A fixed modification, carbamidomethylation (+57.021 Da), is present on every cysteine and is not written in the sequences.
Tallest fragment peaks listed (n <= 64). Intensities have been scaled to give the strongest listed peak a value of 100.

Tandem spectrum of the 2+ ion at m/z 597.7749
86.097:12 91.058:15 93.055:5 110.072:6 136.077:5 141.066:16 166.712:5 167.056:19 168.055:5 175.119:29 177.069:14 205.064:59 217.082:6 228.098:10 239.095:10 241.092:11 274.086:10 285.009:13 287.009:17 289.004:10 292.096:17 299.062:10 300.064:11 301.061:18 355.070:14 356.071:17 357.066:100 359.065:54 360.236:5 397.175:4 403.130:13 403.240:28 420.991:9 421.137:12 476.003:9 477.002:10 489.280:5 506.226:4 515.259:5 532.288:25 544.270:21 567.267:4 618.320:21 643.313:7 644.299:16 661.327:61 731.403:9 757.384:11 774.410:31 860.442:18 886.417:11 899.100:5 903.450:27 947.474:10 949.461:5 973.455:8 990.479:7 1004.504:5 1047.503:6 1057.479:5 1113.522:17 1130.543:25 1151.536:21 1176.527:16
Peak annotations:
y(1) +R 175.119
y(3) +GK[Carbamyl] 403.240
y(4) +E 532.288
y(5) +E 661.327
y(6) +L 774.410
y(7) +E 903.450
y(8) +S 990.479
y(9) +G 1047.503
b(2) +M[Oxidation]G 205.064
b(3) +S 292.096
b(4) +E 421.137
y(4)-NH3 515.259
y(5)-H2O 643.313
y(5)-NH3 644.299
y(6)-NH3 757.384
y(7)-NH3 886.417
y(8)-NH3 973.455
b(2)-CH4SO 141.066
b(3)-CH4SO 228.098
b(3)-H2O 274.086
b(4)-H2O 403.130
a(2) 177.069
SE internal 217.082
Imm-L/I 86.097
Leading candidate: M[Oxidation]GSELEEGK[Carbamyl]R (0.85)
Theoretical neutral mass: 1193.5347 Da | Share of listed intensity explained: 44% | Cleavages seen: 8 of 9 | Taxon: Pseudomonas aeruginosa | Order not fixed by the main ion series: G8-K9

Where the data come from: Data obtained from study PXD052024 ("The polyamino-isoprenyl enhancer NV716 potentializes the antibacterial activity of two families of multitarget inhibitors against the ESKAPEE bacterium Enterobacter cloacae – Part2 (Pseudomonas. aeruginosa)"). The biological material was derived from Pseudomonas aeruginosa BWHPSA046. Conditions of this sample: strain: PAO1; material: total cell lysate; extract: streptavidin enrichment of desthiobiotin-clicked proteins. Peptides were produced with trypsin as the protease. Spectrometer: Q Exactive Plus. These are deconvoluted peaks, so an ion of higher charge, the precursor included, can appear at its 1+ m/z.